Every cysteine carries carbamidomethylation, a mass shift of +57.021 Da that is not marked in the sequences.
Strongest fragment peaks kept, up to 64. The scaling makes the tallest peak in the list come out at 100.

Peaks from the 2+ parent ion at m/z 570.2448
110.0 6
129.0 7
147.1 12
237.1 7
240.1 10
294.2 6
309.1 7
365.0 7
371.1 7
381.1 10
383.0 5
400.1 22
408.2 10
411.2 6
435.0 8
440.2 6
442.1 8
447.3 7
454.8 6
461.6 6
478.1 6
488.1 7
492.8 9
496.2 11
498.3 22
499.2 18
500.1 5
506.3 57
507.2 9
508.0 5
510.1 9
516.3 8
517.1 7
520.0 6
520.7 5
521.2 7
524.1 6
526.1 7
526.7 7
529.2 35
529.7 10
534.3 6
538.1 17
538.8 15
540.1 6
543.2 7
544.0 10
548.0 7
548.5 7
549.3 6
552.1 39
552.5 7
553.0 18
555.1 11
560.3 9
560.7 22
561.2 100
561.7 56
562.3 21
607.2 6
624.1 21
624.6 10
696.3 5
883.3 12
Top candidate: QQCVQDSM[Oxidation]K
Certainty: 99%
Alternatives: none close
Modified residues: oxidation on M8; Precursor mass error: +0.3 ppm; Intensity explained: 37%; Protein: E3 ubiquitin/ISG15 ligase TRIM25 (Trim25, Q61510); Position in protein: 226-234; Organism: Mus musculus; Measured neutral mass: 1138.475 Da
Ion assignments: y1-18 = 129.0 | y1 = 147.1 | b2-17 = 240.1 | y2 = 294.2 | y3 = 381.1 | b3-17 = 400.1 | y4-18 = 478.1 | y4 = 496.2 | b4-18 = 498.3 | y8^2 = 506.3 | b4 = 516.3 | parent-18^2 = 561.2 | y5-17 = 607.2 | y5 = 624.1 | y7 = 883.3

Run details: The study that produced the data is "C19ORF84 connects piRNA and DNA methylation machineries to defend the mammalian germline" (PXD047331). The sample analysed here came from Mus musculus. Proteolysis: trypsin. The spectra come from Orbitrap Fusion Lumos, and fragmentation was by HCD. MS2 resolution: low (0.5 m/z tolerance).